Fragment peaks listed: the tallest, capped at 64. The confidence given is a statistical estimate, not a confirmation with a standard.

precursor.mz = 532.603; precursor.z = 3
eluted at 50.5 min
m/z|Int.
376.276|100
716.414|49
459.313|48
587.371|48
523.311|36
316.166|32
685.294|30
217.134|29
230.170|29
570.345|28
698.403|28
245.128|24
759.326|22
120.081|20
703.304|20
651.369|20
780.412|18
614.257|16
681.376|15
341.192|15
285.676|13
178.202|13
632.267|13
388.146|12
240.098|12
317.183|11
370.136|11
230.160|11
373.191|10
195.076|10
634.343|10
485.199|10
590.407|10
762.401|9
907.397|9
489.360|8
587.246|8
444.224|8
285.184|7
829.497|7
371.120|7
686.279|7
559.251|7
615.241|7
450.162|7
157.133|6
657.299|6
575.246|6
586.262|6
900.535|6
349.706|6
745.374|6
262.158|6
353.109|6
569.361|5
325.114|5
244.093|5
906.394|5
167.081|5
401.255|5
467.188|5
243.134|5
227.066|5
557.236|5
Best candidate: QDGSPFAIEQM[Oxidation]K[TMT6plex]
Match probability: 99%
Matched intensity: 62% | Bonds covered: 9 of 11
Fragment annotation: {"y1 +K[TMT6plex]": 376.276, "y2 +M[Oxidation]": 523.311, "y2^2": 262.158, "y3 +Q": 651.369, "y4 +E": 780.412, "b2 +QD": 244.093, "b4 +GS": 388.146, "b5 +P": 485.199, "b6 +F": 632.267, "b7 +A": 703.304, "y2-CH4SO": 459.313, "y2-CH4SO^2": 230.160, "y3-CH4SO": 587.371, "y3-NH3": 634.343, "y4-CH4SO": 716.414, "y4-H2O": 762.401, "y5-CH4SO": 829.497, "y6-CH4SO": 900.535, "b2-NH3": 227.066, "b4-H2O": 370.136, "b4-NH3": 371.120, "b5-H2O": 467.188, "b6-H2O": 614.257, "b6-NH3": 615.241, "b7-H2O": 685.294, "b7-NH3": 686.279, "int PFA": 316.166, "F immonium": 120.081, "cleaved tag": 230.170}

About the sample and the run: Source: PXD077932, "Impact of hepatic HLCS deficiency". Species: Mus musculus. Sample details: run type: fraction series; material: liver; genotype: Hlcs floxed; time: 24 h fasted; tmt mix: eGFP-injected control and iCre-injected Hlcs liver knockout; fraction: 23. For digestion, trypsin was used. Acquisition details: instrument Orbitrap Fusion Lumos, fragmentation HCD.